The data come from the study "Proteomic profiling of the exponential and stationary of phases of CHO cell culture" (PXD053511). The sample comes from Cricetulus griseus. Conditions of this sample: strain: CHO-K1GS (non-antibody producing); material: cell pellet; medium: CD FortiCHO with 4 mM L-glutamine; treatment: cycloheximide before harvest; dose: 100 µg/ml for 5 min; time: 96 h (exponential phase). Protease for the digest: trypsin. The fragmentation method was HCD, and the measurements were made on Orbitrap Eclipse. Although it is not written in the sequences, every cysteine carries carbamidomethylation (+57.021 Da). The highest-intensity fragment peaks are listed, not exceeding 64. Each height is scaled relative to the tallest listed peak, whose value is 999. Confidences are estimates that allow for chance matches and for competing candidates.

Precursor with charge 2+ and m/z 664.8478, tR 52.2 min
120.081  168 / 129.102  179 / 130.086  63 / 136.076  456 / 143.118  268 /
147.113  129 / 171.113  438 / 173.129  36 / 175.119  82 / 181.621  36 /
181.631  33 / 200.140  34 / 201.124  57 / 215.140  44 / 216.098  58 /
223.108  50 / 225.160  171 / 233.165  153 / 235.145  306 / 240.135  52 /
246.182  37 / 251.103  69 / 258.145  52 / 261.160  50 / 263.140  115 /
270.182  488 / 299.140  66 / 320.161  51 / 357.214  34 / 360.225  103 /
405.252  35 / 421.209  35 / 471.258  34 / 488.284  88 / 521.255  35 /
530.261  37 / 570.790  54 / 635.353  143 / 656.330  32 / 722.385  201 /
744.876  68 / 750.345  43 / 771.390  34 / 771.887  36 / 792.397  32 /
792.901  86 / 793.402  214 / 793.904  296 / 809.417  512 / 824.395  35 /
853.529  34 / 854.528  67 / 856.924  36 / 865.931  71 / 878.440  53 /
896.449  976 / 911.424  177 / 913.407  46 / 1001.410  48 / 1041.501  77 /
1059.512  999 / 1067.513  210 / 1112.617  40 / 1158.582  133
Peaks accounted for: y1 +K 147.113; y2 +V 246.182; y3 +N 360.225; y4 +Q 488.284; y5 +F 635.353; y6 +S 722.385; y7 +S 809.417; y8 +S 896.449; y9 +Y 1059.512; y9^2 530.261; y10 +V 1158.582; b2 +GL 171.113; b3 +V 270.182; y1-18 129.102; y1-17 130.086; y4-17 471.258; y7-17 792.397; y8-18 878.440; y9-18 1041.501; y9-18^2 521.255; y10-18^2 570.790; a2 143.118; prec-17^2 656.330; int YS-28 223.108; int YS 251.103; imm. F 120.081; imm. Y 136.076
Potential peptides:
#1 GLVYSSSFQNVK: 99%
Chemical formula: C60H93N15O19
Monoisotopic mass: 1327.6772 Da
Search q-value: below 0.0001
Neutral mass: 1327.681 Da
Stretches of unproven order: G1-L2
Likely also present: YVGVSSDSVGGFR (2+), giving y1 175.119; b2 263.140; b3 320.161; y8 824.395; y9 911.424; y11 1067.513